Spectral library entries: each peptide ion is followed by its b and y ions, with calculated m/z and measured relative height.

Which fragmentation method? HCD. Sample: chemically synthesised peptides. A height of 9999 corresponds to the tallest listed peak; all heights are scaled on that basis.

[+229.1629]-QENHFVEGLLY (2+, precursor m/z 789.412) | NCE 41
1. 182.081 = 211 (y1)
2. 295.165 = 316 (y2)
3. 358.229 = 737 (b1)
4. 443.224 = 3157 (b5(2+))
5. 487.271 = 1789 (b2)
6. 492.759 = 842 (b6(2+))
7. 557.280 = 737 (b7(2+))
8. 585.791 = 737 (b8(2+))
9. 601.314 = 9999 (b3)
10. 738.373 = 5472 (b4)
11. 885.442 = 737 (b5)
12. 984.510 = 105 (b6)
13. 1113.553 = 105 (b7)
14. 1170.574 = 105 (b8)

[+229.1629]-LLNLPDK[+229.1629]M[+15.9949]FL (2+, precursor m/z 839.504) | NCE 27
1. 343.254 = 7099 (b1)
2. 456.338 = 5698 (b2)
3. 570.381 = 4299 (b3)
4. 626.905 = 1899 (b7(2+))
5. 683.465 = 9999 (b4)
6. 700.423 = 3000 (b8(2+))
7. 773.957 = 5097 (b9(2+))
8. 783.464 = 8900 (y4)
9. 895.545 = 7201 (b6)
10. 995.543 = 5400 (y6)
11. 1108.627 = 800 (y7)
12. 1222.670 = 1800 (y8)
13. 1335.754 = 1700 (y9)

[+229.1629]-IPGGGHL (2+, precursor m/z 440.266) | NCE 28
1. 132.102 = 300 (y1)
2. 269.161 = 4199 (y2)
3. 326.182 = 600 (y3)
4. 343.254 = 9999 (b1)
5. 374.719 = 5097 (b6(2+))
6. 383.204 = 300 (y4)
7. 440.225 = 300 (y5)
8. 497.328 = 400 (b3)
9. 537.278 = 2700 (y6)
10. 554.350 = 1100 (b4)
11. 611.371 = 9101 (b5)
12. 748.430 = 200 (b6)

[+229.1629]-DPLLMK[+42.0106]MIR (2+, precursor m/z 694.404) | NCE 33
1. 175.119 = 1899 (y1)
2. 288.203 = 200 (y2)
3. 345.197 = 9999 (b1)
4. 419.243 = 200 (y3)
5. 442.250 = 200 (b2)
6. 485.286 = 700 (b6(2+))
7. 522.309 = 200 (y8(2+))
8. 555.334 = 600 (b3)
9. 589.349 = 300 (y4)
10. 668.418 = 1200 (b4)
11. 720.390 = 500 (y5)
12. 799.459 = 700 (b5)
13. 833.474 = 500 (y6)
14. 946.558 = 100 (y7)
15. 969.564 = 800 (b6)
16. 1043.610 = 6000 (y8)
17. 1100.604 = 700 (b7)
18. 1213.689 = 400 (b8)